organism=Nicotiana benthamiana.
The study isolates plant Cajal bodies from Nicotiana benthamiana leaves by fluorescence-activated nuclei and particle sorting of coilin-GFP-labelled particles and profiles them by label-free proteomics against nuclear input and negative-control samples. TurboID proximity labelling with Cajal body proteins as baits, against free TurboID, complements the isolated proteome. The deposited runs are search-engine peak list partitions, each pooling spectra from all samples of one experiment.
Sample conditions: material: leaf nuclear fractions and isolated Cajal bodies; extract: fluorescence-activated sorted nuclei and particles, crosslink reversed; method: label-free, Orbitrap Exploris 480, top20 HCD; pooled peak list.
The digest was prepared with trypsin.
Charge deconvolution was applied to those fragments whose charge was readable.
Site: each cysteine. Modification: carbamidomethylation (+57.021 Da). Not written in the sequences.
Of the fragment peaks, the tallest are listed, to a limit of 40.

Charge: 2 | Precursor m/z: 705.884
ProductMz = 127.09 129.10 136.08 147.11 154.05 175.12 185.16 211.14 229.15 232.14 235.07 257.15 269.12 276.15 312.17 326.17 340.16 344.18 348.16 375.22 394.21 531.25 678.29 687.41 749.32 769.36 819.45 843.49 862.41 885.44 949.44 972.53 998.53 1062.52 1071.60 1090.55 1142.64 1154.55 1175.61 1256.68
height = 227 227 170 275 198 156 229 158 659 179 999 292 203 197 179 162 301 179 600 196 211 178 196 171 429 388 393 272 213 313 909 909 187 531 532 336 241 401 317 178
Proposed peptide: GPNAVENLQIVEK (confidence 99%)
Mods: none
Formula: C61H103N17O21
Share of listed intensity explained: 30%
Bond coverage: 8 of 12
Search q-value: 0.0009
Observed mass: 1409.753 Da
Cleavage: one end was not made by the enzyme
What each peak is:
972.53 y8
1071.60 y9
340.16 b4
147.11 y1
843.49 y7
1142.64 y10
129.10 y1-H2O
127.09 a2
269.12 b3
276.15 y2
375.22 y3
312.17 a4
1256.68 y11